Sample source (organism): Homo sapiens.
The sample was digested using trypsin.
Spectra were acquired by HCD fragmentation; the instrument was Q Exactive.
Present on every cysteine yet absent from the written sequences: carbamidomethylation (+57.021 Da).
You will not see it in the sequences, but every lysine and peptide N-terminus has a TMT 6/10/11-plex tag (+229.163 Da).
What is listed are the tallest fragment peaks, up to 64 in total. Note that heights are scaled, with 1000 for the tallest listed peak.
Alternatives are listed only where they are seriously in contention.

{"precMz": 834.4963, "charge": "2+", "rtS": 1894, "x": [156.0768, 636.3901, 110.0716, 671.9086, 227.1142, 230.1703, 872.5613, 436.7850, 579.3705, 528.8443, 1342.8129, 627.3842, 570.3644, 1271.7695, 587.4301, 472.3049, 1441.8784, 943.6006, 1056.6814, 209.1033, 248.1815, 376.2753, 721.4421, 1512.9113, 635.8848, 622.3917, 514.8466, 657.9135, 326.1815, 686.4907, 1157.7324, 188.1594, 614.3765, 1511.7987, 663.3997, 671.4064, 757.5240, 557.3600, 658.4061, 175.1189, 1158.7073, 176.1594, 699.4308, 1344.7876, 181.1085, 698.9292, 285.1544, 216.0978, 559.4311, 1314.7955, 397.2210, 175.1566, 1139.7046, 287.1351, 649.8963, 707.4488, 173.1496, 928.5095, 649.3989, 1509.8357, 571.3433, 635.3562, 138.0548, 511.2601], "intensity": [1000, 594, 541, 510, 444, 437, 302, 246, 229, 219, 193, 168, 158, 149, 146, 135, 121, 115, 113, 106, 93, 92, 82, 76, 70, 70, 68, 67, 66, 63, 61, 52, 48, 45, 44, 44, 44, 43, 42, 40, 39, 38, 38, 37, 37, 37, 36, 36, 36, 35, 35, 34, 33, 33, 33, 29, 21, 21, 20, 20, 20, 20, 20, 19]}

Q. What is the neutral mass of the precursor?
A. Multiplying (m/z − 1.00728) by 2 gives a neutral mass of 1666.978 Da.

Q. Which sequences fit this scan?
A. KVADALTNAVAH
Assignment confidence: 99%

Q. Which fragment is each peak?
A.
156.0768 → y1 +H
227.1142 → y2 +A
326.1815 → y3 +V
397.2210 → y4 +A
511.2601 → y5 +N
587.4301 → b1 +K
686.4907 → b2 +V
757.5240 → b3 +A
872.5613 → b4 +D
943.6006 → b5 +A
1056.6814 → b6 +L
528.8443 → b6(2+)
1157.7324 → b7 +T
579.3705 → b7(2+)
1271.7695 → b8 +N
636.3901 → b8(2+)
1342.8129 → b9 +A
671.9086 → b9(2+)
1441.8784 → b10 +V
721.4421 → b10(2+)
1512.9113 → b11 +A
209.1033 → y2-18
1139.7046 → b7-18
570.3644 → b7-18(2+)
627.3842 → b8-18(2+)
663.3997 → b9-17(2+)
559.4311 → a1
216.0978 → internal TN
285.1544 → internal NAV
287.1351 → internal TNA
110.0716 → Imm-H
230.1703 → whole tag

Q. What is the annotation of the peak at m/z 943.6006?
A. The signal at m/z 943.6006 is annotated b5: the first 5 residues (KVADA), charge 1+.

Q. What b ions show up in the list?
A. b1, b2, b3, b4, b5, b6, b7, b8, b9, b10 and b11.